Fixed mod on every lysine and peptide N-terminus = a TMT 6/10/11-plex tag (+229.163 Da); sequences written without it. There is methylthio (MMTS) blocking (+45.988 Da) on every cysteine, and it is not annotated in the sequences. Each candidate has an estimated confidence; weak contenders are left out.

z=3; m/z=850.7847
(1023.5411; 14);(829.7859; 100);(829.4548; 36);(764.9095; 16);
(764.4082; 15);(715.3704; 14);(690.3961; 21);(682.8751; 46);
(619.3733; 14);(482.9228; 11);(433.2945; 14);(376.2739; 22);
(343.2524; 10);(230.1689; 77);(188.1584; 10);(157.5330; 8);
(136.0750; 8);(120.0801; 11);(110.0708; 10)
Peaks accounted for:
mz,ion
120.0801,imm F
136.0750,imm Y
230.1689,whole tag
343.2524,b1
376.2739,y1
433.2945,y2
690.3961,y4
764.4082,b9²⁺
764.9095,b9²⁺+i
829.4548,p-CH4SO³⁺
829.7859,p-CH4SO³⁺+i
1023.5411,y6
Top hit: LKEYSSM[Oxidation]DVFWQEGK
Posterior probability: 0.90
Modified residues: oxidation on M7; Chemical formula: C108[13C]12H183N22[15N]3O33S; Precursor mass error: -4.8 ppm; Share of listed intensity explained: 75%; Backbone bonds with an ion: 5 of 14; Source protein: Sphingosine-1-phosphate lyase 1 (Sgpl1, Q8CHN6); Position in protein: 130-144; Species: Rattus norvegicus; Observed mass: 2549.332 Da

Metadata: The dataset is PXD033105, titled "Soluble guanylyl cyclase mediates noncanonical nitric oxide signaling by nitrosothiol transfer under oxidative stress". Species in the dataset: Mus musculus and Rattus norvegicus. For digestion, trypsin was used. Acquisition was done on Q Exactive HF.